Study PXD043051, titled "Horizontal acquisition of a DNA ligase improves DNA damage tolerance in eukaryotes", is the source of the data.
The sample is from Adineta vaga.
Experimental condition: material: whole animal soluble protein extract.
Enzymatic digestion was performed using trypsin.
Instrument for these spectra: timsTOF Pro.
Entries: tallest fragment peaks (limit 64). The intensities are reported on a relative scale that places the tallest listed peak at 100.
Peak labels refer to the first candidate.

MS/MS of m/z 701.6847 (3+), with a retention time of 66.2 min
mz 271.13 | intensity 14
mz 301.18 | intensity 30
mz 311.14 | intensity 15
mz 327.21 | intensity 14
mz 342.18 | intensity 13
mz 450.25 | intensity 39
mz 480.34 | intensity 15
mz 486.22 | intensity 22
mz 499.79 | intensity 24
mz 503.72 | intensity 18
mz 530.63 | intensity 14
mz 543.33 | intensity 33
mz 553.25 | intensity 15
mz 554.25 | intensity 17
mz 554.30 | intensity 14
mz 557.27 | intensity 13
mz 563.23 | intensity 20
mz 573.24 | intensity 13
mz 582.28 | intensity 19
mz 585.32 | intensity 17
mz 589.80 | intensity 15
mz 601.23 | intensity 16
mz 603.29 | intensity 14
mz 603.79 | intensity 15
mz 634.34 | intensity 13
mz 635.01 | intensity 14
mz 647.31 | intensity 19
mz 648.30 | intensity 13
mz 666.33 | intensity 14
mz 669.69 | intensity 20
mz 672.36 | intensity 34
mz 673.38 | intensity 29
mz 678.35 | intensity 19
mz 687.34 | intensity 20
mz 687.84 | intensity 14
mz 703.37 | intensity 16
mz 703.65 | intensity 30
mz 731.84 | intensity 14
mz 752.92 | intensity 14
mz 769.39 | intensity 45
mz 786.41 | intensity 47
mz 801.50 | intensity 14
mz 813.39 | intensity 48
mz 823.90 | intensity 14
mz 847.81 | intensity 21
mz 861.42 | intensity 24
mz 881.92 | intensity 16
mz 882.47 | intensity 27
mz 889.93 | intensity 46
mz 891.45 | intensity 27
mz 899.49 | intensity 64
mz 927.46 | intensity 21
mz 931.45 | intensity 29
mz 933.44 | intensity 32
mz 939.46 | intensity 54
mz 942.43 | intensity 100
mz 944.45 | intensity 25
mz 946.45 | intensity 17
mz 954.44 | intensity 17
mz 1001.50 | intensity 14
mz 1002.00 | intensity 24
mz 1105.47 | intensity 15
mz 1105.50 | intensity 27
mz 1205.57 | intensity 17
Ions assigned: 301.18 y3; 543.33 y5; 672.36 y6; 786.41 y7; 899.49 y8; 450.25 y8^2+; 499.79 y9^2+; 601.23 b5; 813.39 b7; 942.43 b8; 1105.50 b9; 553.25 b9^2+; 769.39 y7-17; 882.47 y8-17; 573.24 a5
Best hit: SDFHNVIEYVINENKPGK
Probability: 0.99
Not ruled out: -
Precursor mass error: -5.2 ppm; Explained intensity: 37%; Bonds covered: 9 of 17; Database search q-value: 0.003; Observed mass: 2102.032 Da; Residues the ladder does not order: S1-N5, V6-I7, N14-K15, P16-K18